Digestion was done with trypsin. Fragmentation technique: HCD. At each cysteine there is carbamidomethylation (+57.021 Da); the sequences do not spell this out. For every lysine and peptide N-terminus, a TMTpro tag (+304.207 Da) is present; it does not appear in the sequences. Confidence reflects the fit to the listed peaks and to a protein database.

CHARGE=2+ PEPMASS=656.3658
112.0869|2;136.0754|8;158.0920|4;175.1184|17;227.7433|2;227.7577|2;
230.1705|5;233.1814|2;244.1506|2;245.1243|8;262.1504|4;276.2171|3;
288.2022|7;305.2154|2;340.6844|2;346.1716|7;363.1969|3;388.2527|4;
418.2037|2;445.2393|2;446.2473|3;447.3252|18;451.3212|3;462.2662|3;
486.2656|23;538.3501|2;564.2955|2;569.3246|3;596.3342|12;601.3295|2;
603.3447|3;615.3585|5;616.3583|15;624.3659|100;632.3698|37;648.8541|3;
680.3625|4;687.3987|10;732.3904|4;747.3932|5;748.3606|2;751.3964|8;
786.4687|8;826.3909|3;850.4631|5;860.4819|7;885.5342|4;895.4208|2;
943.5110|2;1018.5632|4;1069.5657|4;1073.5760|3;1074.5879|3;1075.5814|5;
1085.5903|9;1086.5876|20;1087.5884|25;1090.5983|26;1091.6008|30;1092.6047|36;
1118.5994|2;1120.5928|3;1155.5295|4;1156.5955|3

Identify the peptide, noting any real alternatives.
M[Oxidation]IDAVVTSR, confident, 99%

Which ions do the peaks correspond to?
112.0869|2 imm(R-17);136.0754|8 ?;158.0920|4 y1-17;175.1184|17 y1;227.7433|2 ?;227.7577|2 ?;
230.1705|5 ?;233.1814|2 ?;244.1506|2 ?;245.1243|8 y2-17;262.1504|4 y2;276.2171|3 ?;
288.2022|7 ?;305.2154|2 cleaved tag;340.6844|2 ?;346.1716|7 y3-17;363.1969|3 y3;388.2527|4 ?;
418.2037|2 ?;445.2393|2 y4-17;446.2473|3 ?;447.3252|18 ?;451.3212|3 ?;462.2662|3 y4;
486.2656|23 ?;538.3501|2 ?;564.2955|2 ?;569.3246|3 ?;596.3342|12 ?;601.3295|2 ?;
603.3447|3 ?;615.3585|5 ?;616.3583|15 b3-64;624.3659|100 precursor-64^2;632.3698|37 y6;648.8541|3 ?;
680.3625|4 b3;687.3987|10 b4-64;732.3904|4 ?;747.3932|5 y7;748.3606|2 ?;751.3964|8 b4;
786.4687|8 b5-64;826.3909|3 ?;850.4631|5 b5;860.4819|7 y8;885.5342|4 b6-64;895.4208|2 ?;
943.5110|2 ?;1018.5632|4 ?;1069.5657|4 ?;1073.5760|3 ?;1074.5879|3 ?;1075.5814|5 ?;
1085.5903|9 ?;1086.5876|20 ?;1087.5884|25 ?;1090.5983|26 ?;1091.6008|30 ?;1092.6047|36 ?;
1118.5994|2 ?;1120.5928|3 ?;1155.5295|4 ?;1156.5955|3 ?